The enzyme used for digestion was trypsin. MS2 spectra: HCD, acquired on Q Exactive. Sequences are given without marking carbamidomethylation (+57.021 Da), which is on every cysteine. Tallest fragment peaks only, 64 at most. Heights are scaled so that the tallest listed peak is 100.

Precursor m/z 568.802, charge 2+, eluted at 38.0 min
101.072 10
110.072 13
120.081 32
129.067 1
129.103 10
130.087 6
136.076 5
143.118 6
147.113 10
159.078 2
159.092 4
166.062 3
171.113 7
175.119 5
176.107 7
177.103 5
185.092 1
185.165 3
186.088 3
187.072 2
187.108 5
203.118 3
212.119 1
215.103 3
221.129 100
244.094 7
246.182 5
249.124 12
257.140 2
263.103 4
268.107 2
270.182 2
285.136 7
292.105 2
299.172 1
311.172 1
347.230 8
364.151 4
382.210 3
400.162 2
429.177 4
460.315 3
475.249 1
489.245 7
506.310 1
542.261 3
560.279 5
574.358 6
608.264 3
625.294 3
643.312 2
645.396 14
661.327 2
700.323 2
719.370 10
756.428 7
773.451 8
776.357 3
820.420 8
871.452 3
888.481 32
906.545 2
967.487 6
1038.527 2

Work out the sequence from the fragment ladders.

A neutral mass of 1135.589 Da follows from the precursor at m/z 568.802 with charge 2+.

y series | from C-terminus | start H2O + H+ (19.018):
y1 147.113: +128.095 = K
y2 246.182: +99.069 = V
y3 347.230: +101.048 = T
y4 460.315: +113.085 = L/I
y5 574.358: +114.043 = N
y6 645.396: +71.038 = A
y7 773.451: +128.055 = Q
y8 888.481: +115.030 = D
Remaining mass between the last y ion and MH+: 248.12 = a gap (could be F + T, in either order)

Series: b; read from: N-terminus; start: a proton (1.007):
b2 249.124: +248.117 = a gap (could be F + T, in either order)
b3 364.151: +115.027 = D

Result: [248.117 Da]DQANLTVK, incomplete where a mass is shown. Mass does not tell L from I, so L stands for either.

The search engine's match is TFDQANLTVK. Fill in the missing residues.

248.117 = TF (calculated 248.116)
The whole peptide comes to 1135.587 Da, against 1135.589 measured.

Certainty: near certain
Peak labels:
m/z 147.113: y1
m/z 246.182: y2
m/z 347.230: y3
m/z 460.315: y4
m/z 574.358: y5
m/z 645.396: y6
m/z 773.451: y7
m/z 888.481: y8
m/z 249.124: b2
m/z 364.151: b3
m/z 129.103: y1-H2O
m/z 130.087: y1-NH3
m/z 756.428: y7-NH3
m/z 871.452: y8-NH3
m/z 221.129: a2
m/z 186.088: AN internal
m/z 244.094: DQ internal
m/z 263.103: FD internal
m/z 299.172: ANL internal
m/z 429.177: DQAN internal
m/z 101.072: imm Q
m/z 120.081: imm F